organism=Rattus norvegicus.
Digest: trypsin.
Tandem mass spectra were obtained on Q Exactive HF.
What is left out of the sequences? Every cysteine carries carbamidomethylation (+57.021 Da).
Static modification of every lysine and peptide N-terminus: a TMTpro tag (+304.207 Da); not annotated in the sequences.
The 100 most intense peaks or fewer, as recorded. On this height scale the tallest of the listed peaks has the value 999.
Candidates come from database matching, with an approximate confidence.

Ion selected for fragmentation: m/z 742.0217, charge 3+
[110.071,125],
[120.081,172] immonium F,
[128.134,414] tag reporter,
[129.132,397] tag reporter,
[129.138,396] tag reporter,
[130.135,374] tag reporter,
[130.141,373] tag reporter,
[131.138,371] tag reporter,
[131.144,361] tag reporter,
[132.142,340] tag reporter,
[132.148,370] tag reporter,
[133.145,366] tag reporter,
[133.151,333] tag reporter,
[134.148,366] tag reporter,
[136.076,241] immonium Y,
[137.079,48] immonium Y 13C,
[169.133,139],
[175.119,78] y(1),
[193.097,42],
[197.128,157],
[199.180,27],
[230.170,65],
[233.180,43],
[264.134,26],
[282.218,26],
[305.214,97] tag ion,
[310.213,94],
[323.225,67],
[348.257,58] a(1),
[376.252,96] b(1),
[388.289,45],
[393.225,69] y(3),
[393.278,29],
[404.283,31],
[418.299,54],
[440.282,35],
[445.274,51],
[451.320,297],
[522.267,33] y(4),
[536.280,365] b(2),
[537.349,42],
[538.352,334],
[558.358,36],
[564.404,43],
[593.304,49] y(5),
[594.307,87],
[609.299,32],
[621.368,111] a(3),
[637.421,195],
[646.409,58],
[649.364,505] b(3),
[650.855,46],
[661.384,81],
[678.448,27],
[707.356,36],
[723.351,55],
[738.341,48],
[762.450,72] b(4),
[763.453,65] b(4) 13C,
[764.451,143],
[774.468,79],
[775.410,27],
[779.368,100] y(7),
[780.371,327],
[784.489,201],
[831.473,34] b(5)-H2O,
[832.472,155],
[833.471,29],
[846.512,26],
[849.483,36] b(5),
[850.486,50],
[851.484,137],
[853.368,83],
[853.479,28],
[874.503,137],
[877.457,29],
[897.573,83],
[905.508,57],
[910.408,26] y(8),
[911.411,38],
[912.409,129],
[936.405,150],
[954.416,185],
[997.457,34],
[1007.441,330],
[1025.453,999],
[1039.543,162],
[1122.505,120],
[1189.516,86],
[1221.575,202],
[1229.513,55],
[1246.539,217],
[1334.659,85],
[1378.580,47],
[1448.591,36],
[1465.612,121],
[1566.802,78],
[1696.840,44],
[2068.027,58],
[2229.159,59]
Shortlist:
1. ACLISMGYNMGEAEFAR - confident
Modified residues: only the fixed ones; Elemental formula: C89[13C]7H151N23[15N]2O29S3; Calculated monoisotopic mass: 2223.0447 Da; Precursor error: -0.7 ppm; Bonds covered: 11 of 16; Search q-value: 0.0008; Source protein: Actinin, alpha 1 (Actn1, Q6T487); Protein's organism: Rattus norvegicus